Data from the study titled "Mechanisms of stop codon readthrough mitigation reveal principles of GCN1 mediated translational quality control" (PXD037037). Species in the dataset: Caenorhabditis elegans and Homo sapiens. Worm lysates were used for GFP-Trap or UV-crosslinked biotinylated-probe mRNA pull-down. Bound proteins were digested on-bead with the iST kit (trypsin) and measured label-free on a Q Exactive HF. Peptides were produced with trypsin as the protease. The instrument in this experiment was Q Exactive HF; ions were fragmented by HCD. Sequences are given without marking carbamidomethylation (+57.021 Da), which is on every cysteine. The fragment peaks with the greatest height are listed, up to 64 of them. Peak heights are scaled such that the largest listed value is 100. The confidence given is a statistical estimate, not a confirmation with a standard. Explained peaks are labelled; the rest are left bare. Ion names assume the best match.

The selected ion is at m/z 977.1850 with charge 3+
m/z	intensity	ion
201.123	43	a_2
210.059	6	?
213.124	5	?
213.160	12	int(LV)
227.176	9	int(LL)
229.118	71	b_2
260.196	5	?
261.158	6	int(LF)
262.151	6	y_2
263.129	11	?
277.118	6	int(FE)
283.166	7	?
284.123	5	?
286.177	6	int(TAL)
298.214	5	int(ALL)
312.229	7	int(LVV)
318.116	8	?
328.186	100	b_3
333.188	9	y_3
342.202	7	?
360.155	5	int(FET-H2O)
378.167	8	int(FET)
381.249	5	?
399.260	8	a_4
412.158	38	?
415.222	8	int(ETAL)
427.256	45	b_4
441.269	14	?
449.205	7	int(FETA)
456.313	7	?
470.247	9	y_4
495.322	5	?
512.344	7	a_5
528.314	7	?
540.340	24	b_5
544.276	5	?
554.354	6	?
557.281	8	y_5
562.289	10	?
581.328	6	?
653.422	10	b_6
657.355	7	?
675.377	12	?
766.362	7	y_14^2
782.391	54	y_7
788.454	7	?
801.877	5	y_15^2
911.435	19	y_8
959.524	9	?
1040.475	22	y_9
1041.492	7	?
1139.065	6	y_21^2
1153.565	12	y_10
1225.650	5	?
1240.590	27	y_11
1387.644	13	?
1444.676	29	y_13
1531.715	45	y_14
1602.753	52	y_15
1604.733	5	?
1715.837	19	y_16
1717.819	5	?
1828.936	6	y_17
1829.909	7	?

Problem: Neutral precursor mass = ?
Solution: In daltons, 2928.533, from (m/z − 1.00728) × 3.

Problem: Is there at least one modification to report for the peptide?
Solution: Negative.

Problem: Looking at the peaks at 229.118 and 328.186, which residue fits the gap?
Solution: gap=99.068; residue=valine (V); residue mass=99.068

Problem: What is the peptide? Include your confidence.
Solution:
1. DLVVLLFETALLASGFSLEEPQSHASR [0.99]